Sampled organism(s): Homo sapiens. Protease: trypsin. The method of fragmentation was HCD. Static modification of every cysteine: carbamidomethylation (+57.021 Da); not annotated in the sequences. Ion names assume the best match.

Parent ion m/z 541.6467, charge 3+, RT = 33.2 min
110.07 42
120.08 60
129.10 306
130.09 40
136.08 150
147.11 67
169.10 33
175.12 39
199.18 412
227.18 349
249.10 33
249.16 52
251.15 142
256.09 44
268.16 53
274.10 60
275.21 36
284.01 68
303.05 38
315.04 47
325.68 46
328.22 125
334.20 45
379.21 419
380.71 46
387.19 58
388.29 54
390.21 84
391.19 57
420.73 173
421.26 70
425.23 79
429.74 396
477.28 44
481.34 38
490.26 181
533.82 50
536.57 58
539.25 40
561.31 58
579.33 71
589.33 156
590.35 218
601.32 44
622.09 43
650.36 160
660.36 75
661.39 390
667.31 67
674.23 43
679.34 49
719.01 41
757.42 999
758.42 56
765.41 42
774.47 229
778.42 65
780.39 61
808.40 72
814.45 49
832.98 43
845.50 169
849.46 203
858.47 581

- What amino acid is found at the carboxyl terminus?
  Residue: lysine (K).

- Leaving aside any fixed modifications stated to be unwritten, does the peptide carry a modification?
  Affirmative: acetylation on the N-terminus.

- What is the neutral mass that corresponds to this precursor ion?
  The m/z less the proton mass (1.00728), all multiplied by 3, is 1621.918 Da.

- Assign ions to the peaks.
  147.11	y1
275.21	y2
388.29	y3
590.35	y5
661.39	y6
774.47	y7
845.50	y8
421.26	b3
579.33	b5
650.36	b6
325.68	b6(2+)
778.42	b7
849.46	b8
425.23	b8(2+)
129.10	y1-18
130.09	y1-17
561.31	b5-18
380.71	b7-18(2+)
256.09	int ASD-18
274.10	int ASD
387.19	int LASD
110.07	imm(H)

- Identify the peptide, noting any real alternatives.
  1. (+42.01)-LHKSAAQALASDLKK | 99%

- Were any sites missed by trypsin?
  2 in total, after K3 and K14.

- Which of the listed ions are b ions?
  b3, b5, b6, b7 and b8.

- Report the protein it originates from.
  Testis-expressed protein 13A (TEX13A, Q9BXU3), residues 99 to 113.